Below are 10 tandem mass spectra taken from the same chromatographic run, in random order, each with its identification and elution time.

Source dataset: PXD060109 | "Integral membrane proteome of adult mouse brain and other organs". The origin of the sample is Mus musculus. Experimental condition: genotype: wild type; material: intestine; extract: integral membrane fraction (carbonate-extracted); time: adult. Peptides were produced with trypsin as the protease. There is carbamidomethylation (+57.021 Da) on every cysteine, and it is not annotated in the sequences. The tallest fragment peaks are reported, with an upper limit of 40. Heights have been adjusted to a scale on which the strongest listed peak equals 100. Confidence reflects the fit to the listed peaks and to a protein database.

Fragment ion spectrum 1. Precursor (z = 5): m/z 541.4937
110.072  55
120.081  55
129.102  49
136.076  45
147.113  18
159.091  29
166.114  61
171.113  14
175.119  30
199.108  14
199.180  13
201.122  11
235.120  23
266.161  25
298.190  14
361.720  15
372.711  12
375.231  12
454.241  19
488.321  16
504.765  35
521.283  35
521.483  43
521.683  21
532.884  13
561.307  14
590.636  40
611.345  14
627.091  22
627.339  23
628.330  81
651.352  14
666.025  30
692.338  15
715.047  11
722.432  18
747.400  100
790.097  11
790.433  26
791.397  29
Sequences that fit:
- TPHKPFLLFRDETLTYAQVDRR [0.99]
Peaks accounted for: 747.400 = y18³⁺ | 628.330 = y15³⁺ | 166.114 = y2²⁺ | 110.072 = imm(H) | 120.081 = imm(F) | 136.076 = imm(Y) | 521.483 = y21⁵⁺ isotope | 590.636 = y14³⁺ | 504.765 = y8²⁺ | 521.283 = y21⁵⁺ | 666.025 = y16³⁺ | 175.119 = y1 | 790.433 = y19³⁺ isotope | 266.161 = HK internal | 235.120 = PH internal | 521.683 = y21⁵⁺ 2nd isotope | 454.241 = y7²⁺ | 199.108 = b2 | 171.113 = a2 | 372.711 = y6²⁺ | 790.097 = y19³⁺ | 715.047 = y17³⁺
Eluted at 94.2 min

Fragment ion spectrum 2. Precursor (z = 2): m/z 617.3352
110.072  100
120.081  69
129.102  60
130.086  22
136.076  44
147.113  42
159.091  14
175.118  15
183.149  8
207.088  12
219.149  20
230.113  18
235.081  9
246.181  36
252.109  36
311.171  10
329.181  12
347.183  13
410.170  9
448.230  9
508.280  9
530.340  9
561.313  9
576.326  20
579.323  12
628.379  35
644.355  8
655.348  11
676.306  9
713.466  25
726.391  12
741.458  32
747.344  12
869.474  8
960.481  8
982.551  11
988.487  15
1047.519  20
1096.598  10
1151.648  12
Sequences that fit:
- HNLTIFFDVK [0.99]
Peaks accounted for: 110.072 = imm(H) | 120.081 = imm(F) | 129.102 = y1-H2O | 147.113 = y1 | 252.109 = b2 | 246.181 = y2 | 130.086 = y1-NH3 | 988.487 = b8 | 347.183 = b3-H2O | 726.391 = b6 | 579.323 = b5 | 329.181 = NLT internal | 982.551 = y8 | 655.348 = y5 | 311.171 = NLT-H2O internal | 1096.598 = y9 | 508.280 = y4 | 561.313 = b5-H2O | 235.081 = b2-NH3 | 410.170 = FFD internal | 448.230 = b4-H2O | 869.474 = y7
Eluted at 105.2 min

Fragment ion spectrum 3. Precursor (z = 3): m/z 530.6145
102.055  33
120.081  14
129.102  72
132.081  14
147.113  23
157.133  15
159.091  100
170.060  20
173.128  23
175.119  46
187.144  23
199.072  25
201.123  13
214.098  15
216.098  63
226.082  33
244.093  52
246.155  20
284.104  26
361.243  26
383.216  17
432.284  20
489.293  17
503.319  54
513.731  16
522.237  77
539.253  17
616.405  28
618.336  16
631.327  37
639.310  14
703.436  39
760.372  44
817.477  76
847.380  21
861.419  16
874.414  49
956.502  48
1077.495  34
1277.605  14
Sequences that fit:
- KAISISENEEWKR [0.99]
Peaks accounted for: 159.091 = imm(W) | 175.119 = y1 | 1077.495 = y8 | 102.055 = imm(E) | 489.293 = y3 | 539.253 = y8²⁺ | 861.419 = y6 | 618.336 = y4 | 1277.605 = y10 | 639.310 = y10²⁺
Probably mixed in: NENSLAATLK (2+), giving 147.113 = y1 | 244.093 = b2 | 361.243 = y3 | 432.284 = y4 | 503.319 = y5 | 616.405 = y6 | 703.436 = y7 | 817.477 = y8
Eluted at 56.8 min

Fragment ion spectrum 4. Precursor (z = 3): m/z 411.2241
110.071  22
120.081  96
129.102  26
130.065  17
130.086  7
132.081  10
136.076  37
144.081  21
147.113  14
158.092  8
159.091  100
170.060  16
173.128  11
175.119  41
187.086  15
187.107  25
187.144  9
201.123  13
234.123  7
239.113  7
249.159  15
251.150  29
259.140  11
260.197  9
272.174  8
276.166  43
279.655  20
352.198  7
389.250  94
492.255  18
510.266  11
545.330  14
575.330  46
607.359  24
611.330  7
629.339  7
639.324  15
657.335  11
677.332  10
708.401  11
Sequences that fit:
- LHTGTFWLTR [0.99]
Peaks accounted for: 159.091 = imm(W) | 120.081 = imm(F) | 389.250 = y3 | 575.330 = y4 | 276.166 = y2 | 175.119 = y1 | 251.150 = b2 | 110.071 = imm(H) | 279.655 = y4-NH3²⁺ | 492.255 = b5-H2O | 639.324 = b6-H2O | 657.335 = b6 | 510.266 = b5 | 259.140 = y2-NH3 | 158.092 = y1-NH3 | 629.339 = a6 | 352.198 = b3 | 239.113 = HT internal
Eluted at 86.7 min

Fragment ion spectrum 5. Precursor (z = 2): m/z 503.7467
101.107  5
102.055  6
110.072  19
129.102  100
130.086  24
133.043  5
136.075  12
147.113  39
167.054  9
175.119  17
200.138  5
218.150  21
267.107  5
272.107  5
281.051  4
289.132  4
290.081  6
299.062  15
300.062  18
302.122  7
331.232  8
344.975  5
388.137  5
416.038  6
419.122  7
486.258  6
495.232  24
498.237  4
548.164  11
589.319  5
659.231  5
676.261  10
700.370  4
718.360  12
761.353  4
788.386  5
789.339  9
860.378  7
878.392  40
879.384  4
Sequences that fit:
- KCEEELAK [0.99]
Peaks accounted for: 129.102 = y1-H2O | 878.392 = y7 | 147.113 = y1 | 495.232 = precursor-NH3²⁺ | 130.086 = y1-NH3 | 218.150 = y2 | 718.360 = y6 | 548.164 = CEEE internal | 676.261 = b5 | 789.339 = b6 | 331.232 = y3 | 860.378 = b7 | 419.122 = CEE internal | 102.055 = imm(E) | 290.081 = CE internal | 589.319 = y5 | 272.107 = b2-NH3 | 133.043 = imm(C(cam)) | 388.137 = EEE internal | 659.231 = b5-NH3 | 200.138 = y2-H2O | 101.107 = a1 | 761.353 = a6 | 289.132 = b2
Eluted at 19.9 min

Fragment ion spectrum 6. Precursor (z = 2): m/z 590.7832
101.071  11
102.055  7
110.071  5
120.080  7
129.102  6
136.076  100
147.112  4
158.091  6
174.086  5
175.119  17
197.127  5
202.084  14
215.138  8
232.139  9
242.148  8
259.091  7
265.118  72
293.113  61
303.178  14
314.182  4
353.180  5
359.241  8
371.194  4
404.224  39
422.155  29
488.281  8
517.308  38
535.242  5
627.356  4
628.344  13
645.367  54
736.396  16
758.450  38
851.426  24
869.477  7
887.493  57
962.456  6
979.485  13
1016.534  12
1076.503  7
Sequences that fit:
- NSQDFTEALR [0.99]
Peaks accounted for: 851.426 = y7 | 175.119 = y1 | 736.396 = y6 | 202.084 = b2 | 979.485 = y8 | 101.071 = imm(Q) | 359.241 = y3 | 488.281 = y4 | 120.080 = imm(F) | 102.055 = imm(E) | 962.456 = y8-NH3 | 158.091 = y1-NH3 | 174.086 = a2
Eluted at 69.8 min

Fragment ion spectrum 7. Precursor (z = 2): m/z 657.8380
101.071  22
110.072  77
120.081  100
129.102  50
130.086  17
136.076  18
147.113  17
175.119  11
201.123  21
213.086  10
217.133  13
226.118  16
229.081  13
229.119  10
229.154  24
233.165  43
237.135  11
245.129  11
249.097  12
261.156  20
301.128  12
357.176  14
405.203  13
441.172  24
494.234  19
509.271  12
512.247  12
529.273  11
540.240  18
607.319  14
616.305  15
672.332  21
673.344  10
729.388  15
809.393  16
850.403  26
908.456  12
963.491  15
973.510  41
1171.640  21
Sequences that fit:
- (ac)-GELPFLSPEGAR [0.99]
Peaks accounted for: 120.081 = imm(F) | 973.510 = y9 | 616.305 = y6 | 729.388 = y7 | 229.081 = b2 | 512.247 = y5-NH3 | 175.119 = y1 | 529.273 = y5
Eluted at 125.3 min

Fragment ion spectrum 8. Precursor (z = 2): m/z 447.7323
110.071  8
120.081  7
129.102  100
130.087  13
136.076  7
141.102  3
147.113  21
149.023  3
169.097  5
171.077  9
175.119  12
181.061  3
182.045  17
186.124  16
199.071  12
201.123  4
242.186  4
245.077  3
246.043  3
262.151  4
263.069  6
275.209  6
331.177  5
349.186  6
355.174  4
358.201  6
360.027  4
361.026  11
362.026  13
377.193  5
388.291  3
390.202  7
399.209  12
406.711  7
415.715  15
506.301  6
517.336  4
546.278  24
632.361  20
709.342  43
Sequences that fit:
- GKYFHSR [0.98]
Peaks accounted for: 709.342 = y5 | 546.278 = y4 | 186.124 = b2 | 399.209 = y3 | 175.119 = y1 | 110.071 = imm(H) | 136.076 = imm(Y) | 120.081 = imm(F) | 349.186 = b3 | 169.097 = b2-NH3 | 331.177 = b3-H2O | 262.151 = y2 | 355.174 = y5²⁺
Eluted at 19.4 min

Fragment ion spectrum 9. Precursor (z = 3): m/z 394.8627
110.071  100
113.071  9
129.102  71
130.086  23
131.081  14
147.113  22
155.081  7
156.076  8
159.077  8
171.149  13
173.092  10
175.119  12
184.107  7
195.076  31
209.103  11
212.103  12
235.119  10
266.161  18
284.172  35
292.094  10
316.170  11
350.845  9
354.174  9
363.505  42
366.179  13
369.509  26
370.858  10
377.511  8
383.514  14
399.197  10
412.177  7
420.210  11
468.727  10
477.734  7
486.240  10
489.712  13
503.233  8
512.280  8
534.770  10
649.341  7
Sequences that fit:
- NPNAHHLDHK [0.99]
Peaks accounted for: 110.071 = imm(H) | 129.102 = y1-H2O | 284.172 = y2 | 195.076 = b2-NH3 | 130.086 = y1-NH3 | 147.113 = y1 | 266.161 = y2-H2O | 366.179 = HLD internal | 212.103 = b2 | 316.170 = y5-H2O²⁺ | 209.103 = AH internal | 399.197 = y3 | 534.770 = y9²⁺ | 486.240 = y8²⁺ | 503.233 = HHLD internal | 512.280 = y4 | 477.734 = y8-NH3²⁺ | 184.107 = a2 | 649.341 = y5
Eluted at 11.6 min

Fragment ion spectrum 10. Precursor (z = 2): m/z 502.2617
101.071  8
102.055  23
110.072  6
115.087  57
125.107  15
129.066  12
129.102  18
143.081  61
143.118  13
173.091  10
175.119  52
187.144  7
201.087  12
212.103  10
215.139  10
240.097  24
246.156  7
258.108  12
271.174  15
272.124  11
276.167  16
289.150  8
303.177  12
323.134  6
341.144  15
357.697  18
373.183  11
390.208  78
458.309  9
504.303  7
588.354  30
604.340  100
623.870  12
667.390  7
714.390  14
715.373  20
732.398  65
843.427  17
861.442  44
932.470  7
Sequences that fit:
- AAEQTLSQR [0.99]
Peaks accounted for: 604.340 = y5 | 390.208 = y3 | 732.398 = y6 | 143.081 = b2 | 115.087 = a2 | 175.119 = y1 | 861.442 = y7 | 240.097 = EQ-H2O internal | 102.055 = imm(E) | 715.373 = y6-NH3 | 357.697 = y6-H2O²⁺ | 843.427 = y7-H2O | 714.390 = y6-H2O | 258.108 = EQ internal | 201.087 = AE internal | 303.177 = y2 | 272.124 = b3 | 373.183 = y3-NH3 | 215.139 = TL internal | 173.091 = AE-CO internal | 101.071 = imm(Q) | 187.144 = TL-CO internal | 932.470 = y8
Eluted at 27.1 min